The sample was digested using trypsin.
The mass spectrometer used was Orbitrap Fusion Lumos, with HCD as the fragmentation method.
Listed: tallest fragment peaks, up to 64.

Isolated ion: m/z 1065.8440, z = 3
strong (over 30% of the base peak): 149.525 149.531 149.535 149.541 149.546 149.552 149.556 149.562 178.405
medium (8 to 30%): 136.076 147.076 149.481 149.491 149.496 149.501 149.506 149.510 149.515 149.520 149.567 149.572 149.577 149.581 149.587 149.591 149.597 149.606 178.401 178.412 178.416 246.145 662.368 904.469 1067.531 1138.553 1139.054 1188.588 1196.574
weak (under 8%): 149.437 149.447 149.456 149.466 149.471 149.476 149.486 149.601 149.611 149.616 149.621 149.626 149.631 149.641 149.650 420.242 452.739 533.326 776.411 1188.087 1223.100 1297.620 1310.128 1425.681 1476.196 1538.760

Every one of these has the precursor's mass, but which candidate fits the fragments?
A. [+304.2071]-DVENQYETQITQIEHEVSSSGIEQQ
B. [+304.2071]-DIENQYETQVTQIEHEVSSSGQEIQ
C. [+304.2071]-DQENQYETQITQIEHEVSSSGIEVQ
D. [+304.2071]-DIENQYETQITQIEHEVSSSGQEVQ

(D)
Matched b and y ion counts: 2 for A, 10 for B, 4 for C and 14 for D.

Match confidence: 0.99
Peak identities: 136.076 (immonium Y) | 147.076 (y1+) | 246.145 (y2+) | 420.242 (b1+) | 533.326 (b2+) | 662.368 (b3+) | 776.411 (b4+) | 904.469 (b5+) | 1067.531 (b6+) | 1138.553 (b16++) | 1139.054 (b16++ isotope) | 1188.087 (b17++) | 1188.588 (b17++ isotope) | 1196.574 (b7+) | 1223.100 (b18-NH3++) | 1297.620 (b8+) | 1310.128 (b20-NH3++) | 1425.681 (b9+) | 1538.760 (b10+)